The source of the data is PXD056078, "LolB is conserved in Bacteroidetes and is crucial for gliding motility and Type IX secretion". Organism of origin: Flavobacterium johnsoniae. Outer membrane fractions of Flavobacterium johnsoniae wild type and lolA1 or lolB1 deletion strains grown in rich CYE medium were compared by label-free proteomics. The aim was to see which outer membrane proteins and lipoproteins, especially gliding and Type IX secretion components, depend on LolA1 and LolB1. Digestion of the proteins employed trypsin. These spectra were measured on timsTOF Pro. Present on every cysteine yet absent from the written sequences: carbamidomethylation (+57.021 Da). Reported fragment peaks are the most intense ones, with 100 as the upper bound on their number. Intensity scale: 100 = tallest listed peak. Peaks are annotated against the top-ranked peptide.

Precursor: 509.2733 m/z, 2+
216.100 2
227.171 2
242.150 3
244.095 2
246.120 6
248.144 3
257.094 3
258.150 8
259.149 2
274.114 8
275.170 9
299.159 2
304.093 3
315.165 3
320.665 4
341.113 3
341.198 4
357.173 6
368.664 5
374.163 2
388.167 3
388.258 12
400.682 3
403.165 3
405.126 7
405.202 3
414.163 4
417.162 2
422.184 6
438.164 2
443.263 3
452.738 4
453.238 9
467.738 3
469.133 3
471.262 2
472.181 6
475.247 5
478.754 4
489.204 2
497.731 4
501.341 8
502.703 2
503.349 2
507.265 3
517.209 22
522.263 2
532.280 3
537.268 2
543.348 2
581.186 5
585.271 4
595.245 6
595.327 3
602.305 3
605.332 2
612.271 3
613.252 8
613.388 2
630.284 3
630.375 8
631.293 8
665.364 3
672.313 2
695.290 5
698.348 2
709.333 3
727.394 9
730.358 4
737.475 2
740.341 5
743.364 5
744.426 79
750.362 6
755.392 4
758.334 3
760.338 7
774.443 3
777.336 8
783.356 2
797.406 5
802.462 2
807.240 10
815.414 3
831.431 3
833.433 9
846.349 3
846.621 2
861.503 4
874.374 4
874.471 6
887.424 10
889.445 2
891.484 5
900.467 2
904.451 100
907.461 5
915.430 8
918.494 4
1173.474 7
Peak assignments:
ion	m/z
internal-NE-CO	216.100
internal-LQ	242.150
internal-NE	244.095
y2-NH3	258.150
y2	275.170
b3	388.167
y3	388.258
y7(2+)	452.738
y4	501.341
b4	517.209
b5-H2O	612.271
b5	630.284
y5	630.375
y6-NH3	727.394
b6	743.364
y6	744.426
y7-NH3	887.424
y7	904.451
ID: ICNEILQK (99%)
Modified residues: only the fixed ones; Precursor error: -0.4 ppm; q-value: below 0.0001; Measured neutral mass: 1016.532 Da; Order not shown by the fragments: Q7-K8